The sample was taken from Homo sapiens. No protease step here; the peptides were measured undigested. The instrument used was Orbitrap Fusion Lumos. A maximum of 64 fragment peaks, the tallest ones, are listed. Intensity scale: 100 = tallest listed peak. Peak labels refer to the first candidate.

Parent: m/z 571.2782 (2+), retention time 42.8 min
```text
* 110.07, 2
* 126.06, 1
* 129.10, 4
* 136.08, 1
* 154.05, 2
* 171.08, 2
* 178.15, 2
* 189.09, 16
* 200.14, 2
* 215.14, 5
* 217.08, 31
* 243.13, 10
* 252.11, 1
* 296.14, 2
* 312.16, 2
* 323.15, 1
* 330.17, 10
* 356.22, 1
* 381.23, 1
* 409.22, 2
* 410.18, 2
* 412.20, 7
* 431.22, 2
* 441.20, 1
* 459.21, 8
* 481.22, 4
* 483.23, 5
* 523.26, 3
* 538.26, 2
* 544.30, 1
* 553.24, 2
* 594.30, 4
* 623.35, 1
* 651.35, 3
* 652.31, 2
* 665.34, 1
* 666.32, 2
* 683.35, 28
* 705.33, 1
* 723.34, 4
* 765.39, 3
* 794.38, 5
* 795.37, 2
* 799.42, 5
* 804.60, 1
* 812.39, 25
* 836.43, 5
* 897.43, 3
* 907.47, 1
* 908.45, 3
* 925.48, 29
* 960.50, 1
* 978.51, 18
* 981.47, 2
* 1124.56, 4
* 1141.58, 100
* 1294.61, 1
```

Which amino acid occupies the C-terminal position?
Alanine (A)

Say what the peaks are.
y_4 412.20, y_5 483.23, y_7 683.35, y_8 812.39, y_9 925.48, b_2 217.08, b_3 330.17, b_4 459.21, b_9 981.47, y_6-NH3 553.24, y_7-H2O 665.34, y_7-NH3 666.32, y_8-H2O 794.38, y_8-NH3 795.37, y_9-H2O 907.47, y_9-NH3 908.45, b_3-H2O 312.16, b_4-H2O 441.20, a_2 189.09, a_4 431.22, internal-EL-CO 215.14, internal-EL 243.13, internal-HN 252.11, internal-SAH 296.14, internal-AHN 323.15, internal-LEL 356.22, internal-LSAH 409.22, internal-SAHN 410.18, H immonium 110.07

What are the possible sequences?
SELELSAHNAA (firm)

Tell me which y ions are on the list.
y4, y5, y7, y8 and y9.

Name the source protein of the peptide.
Amyloid beta precursor protein binding family B member 1 (APBB1, O00213), residues 118 to 128.